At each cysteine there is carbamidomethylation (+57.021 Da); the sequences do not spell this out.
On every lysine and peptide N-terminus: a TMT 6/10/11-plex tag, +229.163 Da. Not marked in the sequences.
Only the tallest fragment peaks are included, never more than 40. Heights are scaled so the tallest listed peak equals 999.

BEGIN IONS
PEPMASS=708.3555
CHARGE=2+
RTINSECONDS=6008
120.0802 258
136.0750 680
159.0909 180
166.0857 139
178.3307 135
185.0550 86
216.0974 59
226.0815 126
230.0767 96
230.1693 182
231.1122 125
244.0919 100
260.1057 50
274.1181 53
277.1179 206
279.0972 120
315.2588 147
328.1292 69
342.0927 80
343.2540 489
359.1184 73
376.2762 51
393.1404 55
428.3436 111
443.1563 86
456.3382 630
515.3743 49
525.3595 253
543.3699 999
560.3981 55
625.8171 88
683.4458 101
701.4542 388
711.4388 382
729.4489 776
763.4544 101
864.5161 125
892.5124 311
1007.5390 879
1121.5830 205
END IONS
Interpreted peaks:
120.0802 → imm(F)
136.0750 → imm(Y)
159.0909 → imm(W)
166.0857 → y_1
216.0974 → internal NE-CO
226.0815 → internal NE-H2O
230.0767 → internal DN
230.1693 → tag ion
244.0919 → internal NE
274.1181 → internal SW
277.1179 → y_2-H2O
279.0972 → internal YD
315.2588 → a_1
343.2540 → b_1
359.1184 → internal DNE
393.1404 → internal YDN
428.3436 → a_2
456.3382 → b_2
515.3743 → a_3
525.3595 → b_3-H2O
543.3699 → b_3
701.4542 → a_4
711.4388 → b_4-H2O
729.4489 → b_4
864.5161 → a_5
892.5124 → b_5
1007.5390 → b_6
1121.5830 → b_7
Best match: LISWYDNEF
Estimated confidence: 99%
Modifications: only the fixed ones
Bonds covered: 8 of 8
From protein: Glyceraldehyde-3-phosphate dehydrogenase (GAPDH, P04406)
Species: Homo sapiens
Measured neutral mass: 1414.696 Da

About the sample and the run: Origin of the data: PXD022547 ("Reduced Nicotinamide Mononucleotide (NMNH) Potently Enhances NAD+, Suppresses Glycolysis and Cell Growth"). The sample is from Homo sapiens. Sample details: material: cultured cells. Enzyme: trypsin. How were the spectra acquired? On Orbitrap Fusion Lumos, using HCD.